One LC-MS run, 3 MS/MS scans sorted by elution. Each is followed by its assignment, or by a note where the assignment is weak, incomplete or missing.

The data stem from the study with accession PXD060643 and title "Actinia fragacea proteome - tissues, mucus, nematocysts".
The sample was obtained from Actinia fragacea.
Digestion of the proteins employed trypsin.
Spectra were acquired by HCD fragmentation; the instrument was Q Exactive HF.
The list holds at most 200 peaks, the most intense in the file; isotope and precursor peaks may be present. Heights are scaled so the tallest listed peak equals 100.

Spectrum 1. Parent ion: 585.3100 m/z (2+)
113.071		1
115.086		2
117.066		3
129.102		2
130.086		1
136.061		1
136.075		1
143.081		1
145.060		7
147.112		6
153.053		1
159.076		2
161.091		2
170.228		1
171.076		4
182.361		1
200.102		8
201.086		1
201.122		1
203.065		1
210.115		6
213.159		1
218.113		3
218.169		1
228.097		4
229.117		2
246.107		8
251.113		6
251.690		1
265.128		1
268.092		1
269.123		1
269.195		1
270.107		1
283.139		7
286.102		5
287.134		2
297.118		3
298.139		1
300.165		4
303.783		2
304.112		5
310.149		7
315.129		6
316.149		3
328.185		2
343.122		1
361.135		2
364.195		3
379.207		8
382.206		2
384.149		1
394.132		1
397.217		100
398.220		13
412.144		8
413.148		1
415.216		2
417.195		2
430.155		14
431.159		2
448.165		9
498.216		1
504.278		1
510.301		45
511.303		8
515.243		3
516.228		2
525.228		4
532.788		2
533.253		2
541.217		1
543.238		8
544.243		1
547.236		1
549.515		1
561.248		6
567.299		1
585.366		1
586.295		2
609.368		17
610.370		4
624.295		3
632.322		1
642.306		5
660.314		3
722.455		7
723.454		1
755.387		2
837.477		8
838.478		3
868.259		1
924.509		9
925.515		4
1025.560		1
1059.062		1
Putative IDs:
1) SGTSDIVLPH[Oxidation]K - more likely than not, 70%
2) SGTSDIVLP[Oxidation]HK - less likely, 5%
Localization is not certain.
Measured neutral mass: 1168.605 Da
Ions assigned for the leading candidate:
y1+	147.11
y2+	300.17
y3+	397.22
y4+	510.30
y5+	609.37
y6+	722.46
y7+	837.48
y8+	924.51
y9+	1025.56
b2+	145.06
b3+	246.11
b5+	448.17
b6+	561.25
b7+	660.31
y1-H2O+	129.10
y1-NH3+	130.09
y2-NH3+	283.14
y3-H2O+	379.21
y9-H2O++	504.28
y10-H2O++	532.79
b3-H2O+	228.10
b4-H2O+	315.13
b5-H2O+	430.16
b6-H2O+	543.24
b7-H2O+	642.31
b8-H2O+	755.39
a2+	117.07
a3+	218.11
a6+	533.25
a7+	632.32
int(GT)	159.08
int(DI-CO)	201.12
int(SD)	203.07
int(IV)	213.16
int(DI)	229.12
int(PH[Oxidation])	251.11
int(TSD-H2O)	286.10
int(SDI-H2O)	298.14
int(TSD)	304.11
int(SDI)	316.15
int(DIV)	328.19
int(GTSD)	361.14
int(LPH[Oxidation])	364.20
int(SDIV)	415.22
int(TSDI)	417.20
y3+ isotope	398.22
b5-H2O+ isotope	431.16
y4+ isotope	511.30
b6-H2O+ isotope	544.24
y5+ isotope	610.37
y6+ isotope	723.45
y7+ isotope	838.48
y8+ isotope	925.52

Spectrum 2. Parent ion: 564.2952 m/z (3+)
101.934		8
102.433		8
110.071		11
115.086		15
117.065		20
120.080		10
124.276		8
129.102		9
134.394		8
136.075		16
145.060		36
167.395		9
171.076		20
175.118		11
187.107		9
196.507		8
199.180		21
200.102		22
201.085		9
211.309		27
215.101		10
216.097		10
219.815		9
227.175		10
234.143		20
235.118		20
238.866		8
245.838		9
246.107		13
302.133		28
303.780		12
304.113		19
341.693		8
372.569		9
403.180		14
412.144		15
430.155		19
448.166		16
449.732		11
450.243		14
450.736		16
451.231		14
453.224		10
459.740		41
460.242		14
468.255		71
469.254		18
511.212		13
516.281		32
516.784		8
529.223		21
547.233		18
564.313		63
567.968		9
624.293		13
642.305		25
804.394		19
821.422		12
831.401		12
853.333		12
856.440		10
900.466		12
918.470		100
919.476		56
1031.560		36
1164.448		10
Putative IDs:
1) SGTSDVILPH[Oxidation]TVPHSK - more likely than not, 65%
2) SGTSDVILP[Oxidation]HTVPHSK - less likely, 5%
Localization is not certain.
Measured neutral mass: 1689.864 Da
Ions assigned for the leading candidate:
y2+	234.14
y4+	468.26
y7+	821.42
y8+	918.47
y8++	459.74
y9+	1031.56
y9++	516.28
b2+	145.06
b3+	246.11
b5+	448.17
b6+	547.23
y1-H2O+	129.10
y4-H2O+	450.24
y4-NH3+	451.23
y7-NH3+	804.39
y8-H2O+	900.47
y8-H2O++	450.74
b5-H2O+	430.16
b6-H2O+	529.22
b7-H2O+	642.31
a2+	117.07
int(DV-CO)	187.11
int(IL-CO)	199.18
int(DV)	215.10
int(IL)	227.18
int(PH)	235.12
int(SDV)	302.13
int(TSD)	304.11
int(TSDV)	403.18
imm. H	110.07
y8++ isotope	460.24
y4+ isotope	469.25
y9++ isotope	516.78
y8+ isotope	919.48

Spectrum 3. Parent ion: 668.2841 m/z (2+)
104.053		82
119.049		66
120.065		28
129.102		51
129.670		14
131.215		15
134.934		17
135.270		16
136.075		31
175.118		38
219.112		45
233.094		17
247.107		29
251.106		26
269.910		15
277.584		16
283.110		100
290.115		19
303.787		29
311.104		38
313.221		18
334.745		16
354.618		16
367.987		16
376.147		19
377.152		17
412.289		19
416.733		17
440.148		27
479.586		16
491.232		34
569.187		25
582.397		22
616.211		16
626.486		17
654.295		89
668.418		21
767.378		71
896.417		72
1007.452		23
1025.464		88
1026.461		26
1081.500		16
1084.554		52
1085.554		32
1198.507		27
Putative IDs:
1) M[Oxidation]YEELYYH[Oxidation]R - more likely than not, 75%
Measured neutral mass: 1334.554 Da
Ions assigned:
y1+	175.12
y3+	491.23
y4+	654.30
y5+	767.38
y6+	896.42
y7+	1025.46
b2+	311.10
b3+	440.15
b4+	569.19
y7-H2O+	1007.45
b2-CH4SO+	247.11
b3-CH4SO+	376.15
a2+	283.11
imm. M	104.05
imm. Y	136.08
y7+ isotope	1026.46